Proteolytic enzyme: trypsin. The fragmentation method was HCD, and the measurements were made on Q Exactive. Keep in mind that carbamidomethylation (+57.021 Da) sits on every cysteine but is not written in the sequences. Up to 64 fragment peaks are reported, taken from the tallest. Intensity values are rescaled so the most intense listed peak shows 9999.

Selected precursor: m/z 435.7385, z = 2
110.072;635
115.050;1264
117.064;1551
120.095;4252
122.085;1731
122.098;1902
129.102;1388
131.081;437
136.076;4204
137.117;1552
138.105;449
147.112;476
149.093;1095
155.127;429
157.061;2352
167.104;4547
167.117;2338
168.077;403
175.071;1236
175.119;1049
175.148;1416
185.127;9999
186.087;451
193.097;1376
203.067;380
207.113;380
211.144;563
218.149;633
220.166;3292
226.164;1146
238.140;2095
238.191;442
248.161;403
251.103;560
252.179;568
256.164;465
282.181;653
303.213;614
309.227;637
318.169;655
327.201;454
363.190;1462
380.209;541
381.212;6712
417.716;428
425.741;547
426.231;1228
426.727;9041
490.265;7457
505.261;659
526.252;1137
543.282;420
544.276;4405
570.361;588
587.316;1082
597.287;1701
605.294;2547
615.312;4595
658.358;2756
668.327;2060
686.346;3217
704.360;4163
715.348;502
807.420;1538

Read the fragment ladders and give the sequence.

Converting the precursor at m/z 435.7385 (2+) to neutral mass gives 869.462 Da.

The y-ion series, read from the C-terminus, with a start of 19.018 (water plus a proton):
y1 185.127: +166.109 = R(+10.01)
y2 256.164: +71.037 = A
y3 327.201: +71.037 = A
y4 490.265: +163.064 = Y
y5 605.294: +115.029 = D
y6 704.360: +99.066 = V
Last y -> MH+ (whole peptide): 166.11 = R(+10.01)

b series, read from the N-terminus, beginning at a proton (1.007):
b(n) 381.212: +380.205 = an unresolved gap
b(n) 544.276: +163.064 = Y
b(n) 615.312: +71.036 = A
b(n) 686.346: +71.034 = A
Delta (MH+ - H2O - last b): 166.11 = R(+10.01)

Peptide matched to the spectrum: R(+10.01)VDYAAR(+10.01), computed mass 869.462 Da.

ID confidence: 0.99
Interpreted peaks:
y1: 185.13
y4: 490.27
b3: 381.21
b5: 615.31
b4: 544.28
imm(Y): 136.08
y6: 704.36
b6: 686.35
a6: 658.36
y5: 605.29
y1-H2O: 167.12
a5: 587.32
y2: 256.16
y3: 327.20
a2: 238.19